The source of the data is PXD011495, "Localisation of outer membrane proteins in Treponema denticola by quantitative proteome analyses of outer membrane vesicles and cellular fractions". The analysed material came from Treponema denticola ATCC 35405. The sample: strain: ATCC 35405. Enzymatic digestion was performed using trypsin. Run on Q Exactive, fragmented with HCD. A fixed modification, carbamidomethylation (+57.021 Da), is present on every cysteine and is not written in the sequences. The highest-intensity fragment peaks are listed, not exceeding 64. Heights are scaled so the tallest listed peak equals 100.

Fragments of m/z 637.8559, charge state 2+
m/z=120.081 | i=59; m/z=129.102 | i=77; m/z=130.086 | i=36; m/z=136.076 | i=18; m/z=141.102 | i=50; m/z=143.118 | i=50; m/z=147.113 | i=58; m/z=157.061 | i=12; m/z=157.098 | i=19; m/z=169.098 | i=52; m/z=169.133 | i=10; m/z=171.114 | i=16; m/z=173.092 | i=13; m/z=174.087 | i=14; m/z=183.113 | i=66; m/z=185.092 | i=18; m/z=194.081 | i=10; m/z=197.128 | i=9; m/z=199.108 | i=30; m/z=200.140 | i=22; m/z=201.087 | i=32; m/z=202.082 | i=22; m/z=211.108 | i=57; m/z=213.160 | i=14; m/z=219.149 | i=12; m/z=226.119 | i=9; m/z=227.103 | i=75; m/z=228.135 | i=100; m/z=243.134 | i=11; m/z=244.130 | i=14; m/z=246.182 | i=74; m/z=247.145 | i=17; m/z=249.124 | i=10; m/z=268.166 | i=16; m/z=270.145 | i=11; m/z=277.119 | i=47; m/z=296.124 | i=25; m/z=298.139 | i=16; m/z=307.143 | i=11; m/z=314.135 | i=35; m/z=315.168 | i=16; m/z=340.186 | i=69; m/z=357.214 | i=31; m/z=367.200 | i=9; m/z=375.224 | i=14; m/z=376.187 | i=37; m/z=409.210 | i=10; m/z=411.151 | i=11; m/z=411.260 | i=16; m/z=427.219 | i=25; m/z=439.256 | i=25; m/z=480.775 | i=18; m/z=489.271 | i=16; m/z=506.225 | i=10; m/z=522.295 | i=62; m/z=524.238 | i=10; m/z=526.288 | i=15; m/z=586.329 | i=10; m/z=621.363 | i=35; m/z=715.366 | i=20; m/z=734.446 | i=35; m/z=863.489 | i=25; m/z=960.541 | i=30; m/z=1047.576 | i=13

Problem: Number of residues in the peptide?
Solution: It has 11 residues.

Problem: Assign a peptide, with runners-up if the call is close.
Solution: LNSPELVFEVK [secure]

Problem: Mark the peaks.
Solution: b_2 228.135; y_1-H2O 129.102; y_2 246.182; int. PEL 340.186; y_4 522.295; immonium F 120.081; y_1 147.113; b_2-NH3 211.108; int. VFE 376.187; y_1-NH3 130.086; y_6 734.446; y_5 621.363; int. SPE 314.135; y_3-H2O 357.214; y_8 960.541; int. SPE-H2O 296.124; int. PELV 439.256; int. SPEL 427.219; y_7 863.489; a_2 200.140; int. PELVFE 715.366; y_8^2 480.775; int. ELVF 489.271; b_3-NH3 298.139; b_3 315.168; y_3 375.224; y_9 1047.576; int. PELVF 586.329; b_5-NH3 524.238

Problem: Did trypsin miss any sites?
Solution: No.